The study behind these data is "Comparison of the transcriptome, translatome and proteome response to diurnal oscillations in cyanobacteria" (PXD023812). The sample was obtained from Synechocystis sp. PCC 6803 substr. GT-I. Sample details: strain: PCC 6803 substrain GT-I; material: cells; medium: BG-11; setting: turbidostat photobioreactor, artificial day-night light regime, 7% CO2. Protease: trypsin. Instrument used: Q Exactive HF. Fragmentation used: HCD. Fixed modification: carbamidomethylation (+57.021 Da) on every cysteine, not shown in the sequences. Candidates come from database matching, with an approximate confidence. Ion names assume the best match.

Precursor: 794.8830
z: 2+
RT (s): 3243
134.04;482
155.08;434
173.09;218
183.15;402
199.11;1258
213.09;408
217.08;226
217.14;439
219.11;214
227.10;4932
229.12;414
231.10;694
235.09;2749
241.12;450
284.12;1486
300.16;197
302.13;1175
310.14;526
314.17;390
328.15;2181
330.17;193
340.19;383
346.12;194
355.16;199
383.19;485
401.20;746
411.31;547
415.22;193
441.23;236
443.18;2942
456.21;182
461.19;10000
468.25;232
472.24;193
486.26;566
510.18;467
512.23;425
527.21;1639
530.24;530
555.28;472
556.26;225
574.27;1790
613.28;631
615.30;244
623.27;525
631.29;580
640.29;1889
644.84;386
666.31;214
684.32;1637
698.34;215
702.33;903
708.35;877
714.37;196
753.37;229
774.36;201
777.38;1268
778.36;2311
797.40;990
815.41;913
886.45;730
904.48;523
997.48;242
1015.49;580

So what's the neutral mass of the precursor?
Multiplying (m/z − 1.00728) by 2 gives a neutral mass of 1587.751 Da.

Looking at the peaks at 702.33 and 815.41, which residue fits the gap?
That is a gap of 113.08, so it matches leucine or isoleucine (L/I) (residue mass 113.08).

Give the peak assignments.
y1: 134.04
y2: 235.09
y4: 461.19
y5: 574.27
y7: 774.36
b2: 173.09
b3: 302.13
b4: 401.20
b5: 530.24
b6: 631.29
b7: 702.33
b8: 815.41
b9: 886.45
b10: 1015.49
y2-H2O: 217.08
y3-H2O: 346.12
y4-H2O: 443.18
y5-H2O: 556.26
b2-H2O: 155.08
b3-H2O: 284.12
b4-H2O: 383.19
b5-H2O: 512.23
b6-H2O: 613.28
b7-H2O: 684.32
b8-H2O: 797.40
b10-H2O: 997.48
internal PE-CO: 199.11
internal TE-H2O: 213.09
internal PE: 227.10
internal EV: 229.12
internal TE: 231.10
internal PET-H2O: 310.14
internal IAE: 314.17
internal PET: 328.15
internal TEV: 330.17
internal ELP: 340.19
internal ETAI: 415.22
internal LPET: 441.23

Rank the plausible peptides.
ATEVETAIAELPETD
ID confidence: 99%

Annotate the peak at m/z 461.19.
Identity of m/z 461.19: y4 - the last 4 residues (PETD), charge 1+.

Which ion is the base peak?
m/z 461.19 is due to y4, that is, the last 4 residues (PETD), charge 1+.

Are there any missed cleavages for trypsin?
Zero.